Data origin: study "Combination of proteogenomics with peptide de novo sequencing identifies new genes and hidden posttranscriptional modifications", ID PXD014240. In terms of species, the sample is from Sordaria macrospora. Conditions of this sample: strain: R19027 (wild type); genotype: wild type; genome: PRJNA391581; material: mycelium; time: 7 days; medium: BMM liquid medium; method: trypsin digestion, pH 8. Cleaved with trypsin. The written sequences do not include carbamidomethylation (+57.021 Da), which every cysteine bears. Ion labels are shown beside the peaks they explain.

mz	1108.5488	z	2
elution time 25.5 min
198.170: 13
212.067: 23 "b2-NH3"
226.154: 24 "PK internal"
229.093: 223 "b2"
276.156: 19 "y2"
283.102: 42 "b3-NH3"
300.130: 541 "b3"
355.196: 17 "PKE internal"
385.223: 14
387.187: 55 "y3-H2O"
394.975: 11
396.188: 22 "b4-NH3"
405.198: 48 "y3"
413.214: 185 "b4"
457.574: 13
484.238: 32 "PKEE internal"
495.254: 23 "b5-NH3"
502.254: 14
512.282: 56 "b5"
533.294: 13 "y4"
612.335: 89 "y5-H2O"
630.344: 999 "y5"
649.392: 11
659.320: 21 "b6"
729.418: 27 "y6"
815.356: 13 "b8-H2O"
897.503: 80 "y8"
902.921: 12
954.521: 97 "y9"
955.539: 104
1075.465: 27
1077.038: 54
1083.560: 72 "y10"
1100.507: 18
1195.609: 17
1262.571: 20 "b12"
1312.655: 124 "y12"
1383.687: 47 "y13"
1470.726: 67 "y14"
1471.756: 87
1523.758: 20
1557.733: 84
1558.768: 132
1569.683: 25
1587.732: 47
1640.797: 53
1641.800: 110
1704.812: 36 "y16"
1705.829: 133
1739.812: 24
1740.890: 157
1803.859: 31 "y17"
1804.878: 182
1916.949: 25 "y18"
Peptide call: NNAIVM[Oxidation]SSATQEGPAVPKEEK 99%
Mods: oxidation on M6
Calculated monoisotopic mass: 2215.0791 Da
Matched intensity: 69%
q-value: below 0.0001
Species: Sordaria macrospora
Residues whose order the peaks leave open: T10-Q11, P14-A15, E20-K21